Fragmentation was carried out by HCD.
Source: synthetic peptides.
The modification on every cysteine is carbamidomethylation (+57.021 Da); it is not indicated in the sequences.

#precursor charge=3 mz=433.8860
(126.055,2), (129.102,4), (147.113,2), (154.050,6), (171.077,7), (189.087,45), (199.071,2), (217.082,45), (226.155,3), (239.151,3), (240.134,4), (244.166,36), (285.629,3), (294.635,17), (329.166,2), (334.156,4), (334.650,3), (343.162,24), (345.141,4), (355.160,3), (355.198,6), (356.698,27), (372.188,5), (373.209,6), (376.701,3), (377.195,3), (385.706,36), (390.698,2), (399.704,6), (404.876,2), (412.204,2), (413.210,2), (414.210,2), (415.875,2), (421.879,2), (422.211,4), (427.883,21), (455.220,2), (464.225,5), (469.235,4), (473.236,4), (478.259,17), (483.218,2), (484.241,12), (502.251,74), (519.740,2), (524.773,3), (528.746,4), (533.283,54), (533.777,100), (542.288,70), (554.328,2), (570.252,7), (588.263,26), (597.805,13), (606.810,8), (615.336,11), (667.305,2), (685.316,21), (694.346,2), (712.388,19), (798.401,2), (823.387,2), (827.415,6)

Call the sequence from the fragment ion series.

Precursor: m/z 433.8860; charge: 3+; neutral mass: 1298.636 Da.

Series: y; read from: C-terminus; start: water plus a proton (19.018):
y1 147.113: +128.095 = K
y2 244.166: +97.053 = P
y3 373.209: +129.043 = E
y4 502.251: +129.042 = E
y5 615.336: +113.085 = L/I
y6 712.388: +97.052 = P
y7 827.415: +115.027 = D
MH+ minus the last y ion: 472.23 = a stretch of undetermined residues

b series | from N-terminus | start H+ (1.007):
b2 217.082: +216.075 = a gap that could be D + T, or E + S
b3 345.141: +128.059 = Q
b4 473.236: +128.095 = K
b5 588.263: +115.027 = D
b6 685.316: +97.053 = P
b7 798.401: +113.085 = L/I

These steps get as far as [216.075]QKDPLEEPK, leaving the gaps open. L = Leu or Ile.

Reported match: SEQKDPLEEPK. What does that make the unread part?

SE accounts for the 216.075 gap (calc. 216.075).
Total: 1298.635 Da calculated, 1298.636 Da from the precursor.

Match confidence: near certain
Assignments:
m/z 533.777: y9-NH3^2
m/z 502.251: y4
m/z 542.288: y9^2
m/z 533.283: y9-H2O^2
m/z 189.087: a2
m/z 217.082: b2
m/z 244.166: y2
m/z 356.698: y6^2
m/z 588.263: b5
m/z 343.162: b6^2
m/z 427.883: precursor-H2O^3
m/z 685.316: b6
m/z 712.388: y6
m/z 294.635: b5^2
m/z 478.259: y8^2
m/z 597.805: y10-H2O^2
m/z 484.241: y4-H2O
m/z 615.336: y5
m/z 606.810: y10^2
m/z 570.252: b5-H2O
m/z 399.704: b7^2
m/z 355.198: y3-H2O
m/z 373.209: y3
m/z 827.415: y7
m/z 372.188: QKD internal
m/z 464.225: b8^2
m/z 129.102: y1-H2O
m/z 473.236: b4
m/z 528.746: b9^2
m/z 345.141: b3
m/z 334.156: b6-H2O^2
m/z 226.155: y2-H2O
m/z 285.629: b5-H2O^2
m/z 334.650: b6-NH3^2
m/z 667.305: b6-H2O
m/z 798.401: b7
m/z 414.210: y7^2
m/z 404.876: y10^3
m/z 390.698: b7-H2O^2
m/z 147.113: y1
m/z 199.071: b2-H2O
m/z 519.740: b9-H2O^2
m/z 455.220: b4-H2O